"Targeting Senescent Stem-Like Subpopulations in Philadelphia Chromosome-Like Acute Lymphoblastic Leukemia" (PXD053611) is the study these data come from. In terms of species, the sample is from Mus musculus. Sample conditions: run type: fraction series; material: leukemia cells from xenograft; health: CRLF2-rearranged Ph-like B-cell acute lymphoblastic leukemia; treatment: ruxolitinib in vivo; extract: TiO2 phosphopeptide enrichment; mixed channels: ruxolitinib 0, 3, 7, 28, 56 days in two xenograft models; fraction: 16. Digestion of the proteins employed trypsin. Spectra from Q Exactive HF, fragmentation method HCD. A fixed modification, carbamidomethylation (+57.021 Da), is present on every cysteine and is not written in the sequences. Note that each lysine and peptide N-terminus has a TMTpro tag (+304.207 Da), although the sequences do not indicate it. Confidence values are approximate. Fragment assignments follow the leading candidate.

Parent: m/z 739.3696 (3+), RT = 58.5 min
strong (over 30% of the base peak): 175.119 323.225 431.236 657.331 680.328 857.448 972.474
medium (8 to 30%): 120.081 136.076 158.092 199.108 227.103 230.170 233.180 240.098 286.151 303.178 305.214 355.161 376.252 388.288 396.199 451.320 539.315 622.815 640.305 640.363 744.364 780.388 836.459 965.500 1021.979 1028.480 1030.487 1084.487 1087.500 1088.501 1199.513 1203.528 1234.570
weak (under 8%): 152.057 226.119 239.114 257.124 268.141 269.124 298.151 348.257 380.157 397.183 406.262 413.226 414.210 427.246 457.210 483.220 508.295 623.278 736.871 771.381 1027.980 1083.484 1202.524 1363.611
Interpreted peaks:
y1 175.119
y2 303.178
y3 431.236
y5 657.331
y6 744.364
y7 857.448
y8 972.474
y9 1087.500
y10 1234.570
y11 1363.611
b1 376.252
b2 539.315
b3 640.363
b5²⁺ 427.246
b8²⁺ 622.815
b9²⁺ 680.328
b10²⁺ 736.871
b11²⁺ 780.388
y1-NH3 158.092
y2-NH3 286.151
y3-H2O 413.226
y3-NH3 414.210
y5-NH3 640.305
b5-NH3 836.459
b6-NH3 965.500
b11-H2O²⁺ 771.381
a1 348.257
internal PE-CO 199.108
internal PE 227.103
internal QQ 257.124
internal PEQ 355.161
internal PEQQ 483.220
F immonium 120.081
Y immonium 136.076
intact tag 305.214
y9+i 1088.501
Possible identities: {"AYTGREFDDLSPEQQR": 0.99}
PTMs: only the fixed ones | Chemical formula: C89[13C]7H147N25[15N]2O33 | Intensity explained: 69% | Taxon: Mus musculus